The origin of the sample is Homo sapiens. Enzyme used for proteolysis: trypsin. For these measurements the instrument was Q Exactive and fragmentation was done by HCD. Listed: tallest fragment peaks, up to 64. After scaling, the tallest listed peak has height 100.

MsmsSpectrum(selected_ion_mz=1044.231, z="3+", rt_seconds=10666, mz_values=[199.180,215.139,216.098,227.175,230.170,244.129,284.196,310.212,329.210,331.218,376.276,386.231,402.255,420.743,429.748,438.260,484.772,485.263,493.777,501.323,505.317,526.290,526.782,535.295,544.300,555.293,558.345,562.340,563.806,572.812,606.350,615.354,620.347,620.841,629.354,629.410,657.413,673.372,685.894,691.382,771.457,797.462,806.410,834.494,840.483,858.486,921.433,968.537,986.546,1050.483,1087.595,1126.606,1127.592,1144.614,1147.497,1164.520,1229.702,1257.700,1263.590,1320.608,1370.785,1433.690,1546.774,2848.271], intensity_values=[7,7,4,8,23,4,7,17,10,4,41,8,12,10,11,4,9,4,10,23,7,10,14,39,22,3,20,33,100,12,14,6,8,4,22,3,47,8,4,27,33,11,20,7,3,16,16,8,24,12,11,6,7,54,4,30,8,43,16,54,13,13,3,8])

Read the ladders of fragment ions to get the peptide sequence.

Precursor m/z 1044.231, charge 3+, neutral mass 3129.671 Da.

Stepping through the y ions from the C-terminus, beginning from water plus a proton (19.018):
y1 376.276: +357.258 = K(+229.16)
y2 505.317: +129.041 = E
y3 562.340: +57.023 = G
y4 691.382: +129.042 = E
y5 806.410: +115.028 = D
y6 921.433: +115.023 = D
y7 1050.483: +129.050 = E
y8 1164.520: +114.037 = N
y9 1263.590: +99.070 = V
y10 1320.608: +57.018 = G
y11 1433.690: +113.082 = L/I
y12 1546.774: +113.084 = L/I
Intact peptide (MH+) less the final y ion: 1583.90 = an unresolved gap

The b series goes from the N-terminus, and its starting value is a proton (1.007):
b1 331.218: +330.211 = T with the terminal +229.16
b2 402.255: +71.037 = A
b3 501.323: +99.068 = V
b4 558.345: +57.022 = G
b5 657.413: +99.068 = V
b6 771.457: +114.044 = N
b7 858.486: +87.029 = S
b8 986.546: +128.060 = Q
b9 1087.595: +101.049 = T
b10 1144.614: +57.019 = G
b11 1257.700: +113.086 = L/I
b12 1370.785: +113.085 = L/I

Between the cleavages of b 1370.785 and y 1546.774, by the precursor mass: 214.13 = a gap consistent with L/I + T

What the steps support is [TMT6plex]-TAVGVNSQTGLL[gap 214.13]LLGVNEDDEGEK[TMT6plex]; they leave the rest open. L is written for L/I.

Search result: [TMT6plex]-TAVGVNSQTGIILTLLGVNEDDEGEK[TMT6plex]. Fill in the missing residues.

- LT: calculated 214.132, observed 214.13
The whole peptide comes to 3129.681 Da, against 3129.671 measured.

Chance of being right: 99%
Fragment ions:
int(II-CO): 199.18
int(LT): 215.14
int(SQ): 216.10
int(II): 227.18
cleaved tag: 230.17
int(GII): 284.20
b1: 331.22
y1: 376.28
b2: 402.26
b3: 501.32
y2: 505.32
b4: 558.35
y3: 562.34
b5: 657.41
y4-H2O: 673.37
y4: 691.38
b6: 771.46
y5: 806.41
b7-H2O: 840.48
b7: 858.49
y6: 921.43
b8-H2O: 968.54
b8: 986.55
y7: 1050.48
b9: 1087.60
b10-H2O: 1126.61
b10-NH3: 1127.59
b10: 1144.61
y8-NH3: 1147.50
y8: 1164.52
a11: 1229.70
b11: 1257.70
y9: 1263.59
y10: 1320.61
b12: 1370.79
y11: 1433.69
y12: 1546.77